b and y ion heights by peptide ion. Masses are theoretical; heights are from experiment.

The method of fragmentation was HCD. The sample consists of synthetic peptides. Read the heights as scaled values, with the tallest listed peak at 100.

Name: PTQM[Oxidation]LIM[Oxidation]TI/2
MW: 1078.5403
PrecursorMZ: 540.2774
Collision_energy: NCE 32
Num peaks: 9
132.10 46 y1+
199.11 14 b2+
233.15 61 y2+
327.17 21 b3+
380.18 22 y3+
474.20 54 b4+
587.29 100 b5+
700.37 68 b6+
847.41 13 b7+

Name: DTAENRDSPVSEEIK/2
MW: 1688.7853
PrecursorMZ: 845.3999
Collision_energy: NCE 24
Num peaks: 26
147.11 20 y1+
217.08 3 b2+
260.20 34 y2+
389.24 11 y3+
518.28 5 y4+
531.20 2 b5+
543.25 3 b10++
586.76 2 b11++
605.31 14 y5+
637.32 30 y11++
651.28 7 b12++
687.31 3 b6+
715.81 25 b13++
737.36 5 y13++
772.35 10 b14++
787.89 100 y14++
801.44 6 y7+
802.33 28 b7+
888.47 26 y8+
889.36 12 b8+
1003.49 3 y9+
1085.49 23 b10+
1172.52 5 b11+
1301.56 12 b12+
1430.60 44 b13+
1543.69 23 b14+

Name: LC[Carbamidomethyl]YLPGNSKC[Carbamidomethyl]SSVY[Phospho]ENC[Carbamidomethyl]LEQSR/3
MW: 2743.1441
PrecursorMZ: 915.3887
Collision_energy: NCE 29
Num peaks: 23
175.12 2 y1+
262.15 3 y2+
274.12 45 b2+
390.21 6 y3+
437.19 48 b3+
519.25 6 y4+
550.27 6 b4+
632.34 6 y5+
792.37 5 y6+
906.41 8 y7+
920.37 4 y14++
963.89 4 y15++
1020.91 2 y16++
1035.45 6 y8+
1097.95 100 y18++
1154.49 9 y19++
1236.02 12 y20++
1278.48 9 y9+
1316.04 1 y21++
1377.55 2 y10+
1464.58 2 y11+
1551.61 2 y12+
1711.65 2 y13+

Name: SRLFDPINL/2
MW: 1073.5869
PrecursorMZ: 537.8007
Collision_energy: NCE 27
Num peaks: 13
132.10 15 y1+
246.14 51 y2+
310.16 2 b5++
358.69 20 b6++
415.23 4 b7++
456.28 5 y4+
472.25 7 b8++
504.29 6 b4+
619.32 74 b5+
716.37 47 b6+
829.46 100 b7+
831.46 7 y7+
943.50 18 b8+

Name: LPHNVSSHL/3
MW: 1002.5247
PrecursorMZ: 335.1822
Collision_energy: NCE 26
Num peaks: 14
132.10 6 y1+
211.14 1 b2+
231.63 2 b4++
269.16 28 y2+
348.20 5 b3+
356.19 13 y3+
397.20 91 y7++
436.72 14 b8++
443.22 28 y4+
445.73 100 y8++
462.25 5 b4+
542.29 12 y5+
656.34 59 y6+
793.40 14 y7+

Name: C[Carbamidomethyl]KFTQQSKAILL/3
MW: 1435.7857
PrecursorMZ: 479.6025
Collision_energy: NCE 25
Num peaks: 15
132.10 65 y1+
245.19 16 y2+
289.13 6 b2+
333.16 8 b5++
436.20 3 b3+
504.75 4 b8++
537.25 6 b4+
540.27 24 b9++
596.81 100 b10++
644.43 9 y6+
653.35 63 b11++
665.31 9 b5+
772.49 4 y7+
793.37 7 b6+
880.40 4 b7+

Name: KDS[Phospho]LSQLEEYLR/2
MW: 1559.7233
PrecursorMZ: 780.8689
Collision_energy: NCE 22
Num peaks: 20
175.12 38 y1+
244.13 65 b2+
288.20 12 y2+
411.13 29 b3+
451.27 26 y3+
524.21 16 b4+
580.31 39 y4+
611.24 28 b5+
709.35 39 y5+
739.30 28 b6+
822.44 51 y6+
852.39 29 b7+
950.49 26 y7+
981.43 33 b8+
1037.53 100 y8+
1110.47 28 b9+
1150.61 59 y9+
1317.61 60 y10+
1386.62 22 b11+
1432.64 35 y11+

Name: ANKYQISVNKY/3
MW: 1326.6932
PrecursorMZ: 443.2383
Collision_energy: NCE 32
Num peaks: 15
182.08 11 y1+
186.09 19 b2+
239.13 9 b4++
303.16 7 b5++
310.18 79 y2+
314.18 14 b3+
424.22 91 y3+
477.25 46 b4+
523.29 33 y4+
605.30 64 b5+
610.32 100 y5+
628.84 10 y10++
723.40 14 y6+
851.46 11 y7+
1014.53 10 y8+

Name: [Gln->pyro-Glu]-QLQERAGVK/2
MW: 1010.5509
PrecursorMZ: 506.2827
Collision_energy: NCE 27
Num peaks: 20
147.11 73 y1+
225.12 5 b2+
246.18 12 y2+
265.67 2 y5++
303.20 12 y3+
319.67 1 b5++
353.18 21 b3+
355.19 4 b6++
374.24 11 y4+
383.70 8 b7++
394.22 21 y7++
450.77 2 y8++
482.22 5 b4+
530.34 20 y5+
638.33 12 b5+
659.38 19 y6+
709.36 9 b6+
766.38 39 b7+
787.44 4 y7+
865.45 100 b8+